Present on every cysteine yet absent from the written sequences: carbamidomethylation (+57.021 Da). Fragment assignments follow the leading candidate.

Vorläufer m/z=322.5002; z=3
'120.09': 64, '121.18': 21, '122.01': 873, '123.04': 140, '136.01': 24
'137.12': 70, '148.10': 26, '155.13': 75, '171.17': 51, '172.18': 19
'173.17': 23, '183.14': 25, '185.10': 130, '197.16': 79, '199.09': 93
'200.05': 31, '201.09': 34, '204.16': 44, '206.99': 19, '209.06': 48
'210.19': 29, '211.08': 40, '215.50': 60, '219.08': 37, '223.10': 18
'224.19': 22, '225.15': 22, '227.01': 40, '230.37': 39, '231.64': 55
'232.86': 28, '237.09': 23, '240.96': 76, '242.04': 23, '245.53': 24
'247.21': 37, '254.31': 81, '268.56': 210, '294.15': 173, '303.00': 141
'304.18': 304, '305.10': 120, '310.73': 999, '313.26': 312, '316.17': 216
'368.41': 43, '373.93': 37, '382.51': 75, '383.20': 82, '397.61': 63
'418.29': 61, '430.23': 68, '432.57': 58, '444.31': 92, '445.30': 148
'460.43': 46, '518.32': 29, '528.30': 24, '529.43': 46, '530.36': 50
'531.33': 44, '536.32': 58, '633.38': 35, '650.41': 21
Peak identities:
m/z 185.10: y1
m/z 316.17: y2
m/z 430.23: y3
m/z 536.32: b5
m/z 268.56: b5^2+
m/z 650.41: b6
Interpretation: IHGLDNMR[Label:13C(6)15N(4)] (unlikely, 30%)
Precursor neutral mass: 964.479 Da

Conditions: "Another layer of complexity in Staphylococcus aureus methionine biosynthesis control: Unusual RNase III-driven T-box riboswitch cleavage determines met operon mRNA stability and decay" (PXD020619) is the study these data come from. Species sampled: Staphylococcus aureus subsp. aureus str. Newman. Sample details: strain: Newman; material: cells; medium: chemically defined medium without methionine; treatment: methionine addition after methionine deprivation; dose: 10 mM methionine. The proteins were cleaved with trypsin. Fragments were measured at unit resolution, so match them within 0.5 m/z.